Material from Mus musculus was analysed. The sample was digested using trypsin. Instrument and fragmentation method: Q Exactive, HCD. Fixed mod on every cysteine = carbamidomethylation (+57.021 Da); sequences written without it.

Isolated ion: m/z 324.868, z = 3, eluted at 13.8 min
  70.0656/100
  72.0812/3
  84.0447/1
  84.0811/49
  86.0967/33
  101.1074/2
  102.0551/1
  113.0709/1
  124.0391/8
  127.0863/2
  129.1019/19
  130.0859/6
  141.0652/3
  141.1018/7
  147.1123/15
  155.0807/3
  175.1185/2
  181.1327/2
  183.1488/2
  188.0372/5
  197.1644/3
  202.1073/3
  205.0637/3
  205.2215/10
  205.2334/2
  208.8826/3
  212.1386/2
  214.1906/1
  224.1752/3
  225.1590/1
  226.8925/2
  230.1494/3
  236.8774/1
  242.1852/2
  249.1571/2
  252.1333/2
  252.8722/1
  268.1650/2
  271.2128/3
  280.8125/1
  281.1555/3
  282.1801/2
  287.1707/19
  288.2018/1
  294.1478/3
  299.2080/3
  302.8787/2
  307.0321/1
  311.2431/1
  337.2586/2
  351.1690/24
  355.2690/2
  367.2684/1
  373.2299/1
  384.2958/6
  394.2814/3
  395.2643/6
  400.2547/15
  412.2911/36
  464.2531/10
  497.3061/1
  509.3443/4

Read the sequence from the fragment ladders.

The precursor at m/z 324.868 with charge 3+ has a neutral mass of 971.582 Da.

From the C-terminus, the y series, with water plus one proton (19.018) as its origin:
y1 147.1123: +128.0945 = K
y2 294.1478: +147.0355 = M(+15.99)
y3 351.1690: +57.0212 = G
y4 464.2531: +113.0841 = L/I
Interval from the last y ion to the full peptide (MH+): 508.34 = residues not identified by this step

Reading the b ions from the N-terminus, with a proton (1.007) as the start:
b2 242.1852: +241.1779 = tentatively K + L/I, order unknown
b3 355.2690: +113.0838 = L/I
b4 412.2911: +57.0221 = G
b5 509.3443: +97.0532 = P

Combined: {241.1779}LGPLGM(ox)K. These steps give only the mass of each gap. Each L may be isoleucine.

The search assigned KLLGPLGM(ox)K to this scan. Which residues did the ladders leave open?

Gap 241.1779 -> KL (241.179)
Calculated mass 971.584 Da; observed 971.582 Da.

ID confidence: 99%
Identified fragments: y1 (147.1123) | y2 (294.1478) | y3 (351.1690) | y4 (464.2531) | y5++ (281.1555) | b2 (242.1852) | b3 (355.2690) | b4 (412.2911) | b5 (509.3443) | y1-H2O (129.1019) | y1-NH3 (130.0859) | y2-CH4SO (230.1494) | y3-CH4SO (287.1707) | y4-CH4SO (400.2547) | y5-CH4SO (497.3061) | y5-CH4SO++ (249.1571) | b2-H2O (224.1752) | b2-NH3 (225.1590) | b3-H2O (337.2586) | b4-H2O (394.2814) | b4-NH3 (395.2643) | a1 (101.1074) | a2 (214.1906) | a4 (384.2958) | GP-CO internal (127.0863) | GP internal (155.0807) | GM(ox) internal (205.0637) | LGP internal (268.1650) | imm(P) (70.0656) | imm(K-NH3) (84.0811) | imm(L/I) (86.0967)